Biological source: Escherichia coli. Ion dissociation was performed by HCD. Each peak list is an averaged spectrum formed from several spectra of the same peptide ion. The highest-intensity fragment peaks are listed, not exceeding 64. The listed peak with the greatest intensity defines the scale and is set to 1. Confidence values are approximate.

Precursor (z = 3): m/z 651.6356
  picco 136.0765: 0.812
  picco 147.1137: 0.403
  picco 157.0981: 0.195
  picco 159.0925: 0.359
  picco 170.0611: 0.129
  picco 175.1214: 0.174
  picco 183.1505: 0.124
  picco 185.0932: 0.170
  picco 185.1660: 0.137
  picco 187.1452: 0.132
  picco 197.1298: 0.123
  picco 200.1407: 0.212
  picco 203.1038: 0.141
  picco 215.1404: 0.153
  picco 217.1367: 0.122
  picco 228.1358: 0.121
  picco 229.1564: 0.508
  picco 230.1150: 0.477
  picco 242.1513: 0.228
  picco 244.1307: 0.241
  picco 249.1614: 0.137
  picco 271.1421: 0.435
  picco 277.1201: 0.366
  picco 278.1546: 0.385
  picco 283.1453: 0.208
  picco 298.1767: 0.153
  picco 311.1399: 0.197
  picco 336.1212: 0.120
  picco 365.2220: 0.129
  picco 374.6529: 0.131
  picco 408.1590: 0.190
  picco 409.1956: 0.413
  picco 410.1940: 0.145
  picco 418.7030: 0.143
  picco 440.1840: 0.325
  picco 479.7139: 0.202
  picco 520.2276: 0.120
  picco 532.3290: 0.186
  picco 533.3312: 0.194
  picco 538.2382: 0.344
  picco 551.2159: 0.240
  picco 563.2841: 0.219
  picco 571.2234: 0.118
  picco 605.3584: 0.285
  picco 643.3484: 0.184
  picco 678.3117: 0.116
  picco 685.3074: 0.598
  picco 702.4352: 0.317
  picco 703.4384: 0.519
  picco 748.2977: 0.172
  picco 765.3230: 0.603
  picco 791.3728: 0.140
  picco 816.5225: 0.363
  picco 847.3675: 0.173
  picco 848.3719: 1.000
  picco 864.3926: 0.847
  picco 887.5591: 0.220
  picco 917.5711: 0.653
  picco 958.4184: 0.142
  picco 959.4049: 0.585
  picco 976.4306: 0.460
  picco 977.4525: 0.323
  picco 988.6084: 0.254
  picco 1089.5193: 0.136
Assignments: 136.0765 -> imm Y, 147.1137 -> y1, 159.0925 -> imm W, 242.1513 -> int LQ, 244.1307 -> int DK, 277.1201 -> int FE, 278.1546 -> y2, 283.1453 -> int YF-28, 311.1399 -> int YF, 336.1212 -> int GYD, 374.6529 -> b6-17(2+), 408.1590 -> int FEM, 409.1956 -> y3, 410.1940 -> y3 M+1, 440.1840 -> int YFE, 479.7139 -> y7-18(2+), 520.2276 -> y4-18, 538.2382 -> y4, 571.2234 -> int YFEM, 685.3074 -> y5, 748.2977 -> b6-17, 765.3230 -> b6, 847.3675 -> b7-17, 848.3719 -> y6, 864.3926 -> b7, 958.4184 -> y7-18, 959.4049 -> y7-17, 976.4306 -> y7, 1089.5193 -> y8
Best candidate: WDKGYDVLQYFEMMK (confidence 99%)
Modified residues: none
Calculated monoisotopic mass: 1951.8848 Da
Cleavages seen: 9 of 14
Protein match: Formate dehydrogenase-O major subunit (fdoG, P32176)
Residues: 531-545
Protein's organism: Escherichia coli